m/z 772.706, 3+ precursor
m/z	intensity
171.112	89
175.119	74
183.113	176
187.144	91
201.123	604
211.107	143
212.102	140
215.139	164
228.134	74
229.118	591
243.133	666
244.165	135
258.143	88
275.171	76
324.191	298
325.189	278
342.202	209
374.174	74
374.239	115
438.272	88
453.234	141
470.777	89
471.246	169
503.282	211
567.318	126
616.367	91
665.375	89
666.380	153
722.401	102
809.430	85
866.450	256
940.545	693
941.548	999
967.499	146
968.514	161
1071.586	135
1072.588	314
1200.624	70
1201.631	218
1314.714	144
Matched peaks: [(175.119, "y1"), (665.375, "y5"), (722.401, "y6"), (809.430, "y7"), (866.450, "y8"), (967.499, "y9"), (171.112, "b2"), (258.143, "b3")]
Candidate: VASTPSSEQIADYTGSGPFVFR
Confidence in the match: highly likely, 90%
Mods: none | Monoisotopic mass: 2315.1070 Da | Backbone bonds with an ion: 8 of 21 | Organism: Ruegeria pomeroyi | Precursor neutral mass: 2315.096 Da
Likely also present: EVLEMPNLIEVQK, charge 2, m/z 771.41; its peaks: b2 229.118, y2 275.171, b3 342.202, y3 374.239, b4 471.246, y4 503.282, y5 616.367, y8 940.545, y9 1071.586, y10 1200.624

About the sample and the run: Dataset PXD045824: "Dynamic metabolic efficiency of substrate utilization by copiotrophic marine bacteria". Species listed for the study: Alteromonas macleodii and Ruegeria pomeroyi DSS-3. Experimental condition: strain: DSS-3; material: cells; medium: acetate. The digestion used trypsin. Instrument of acquisition: Orbitrap Fusion.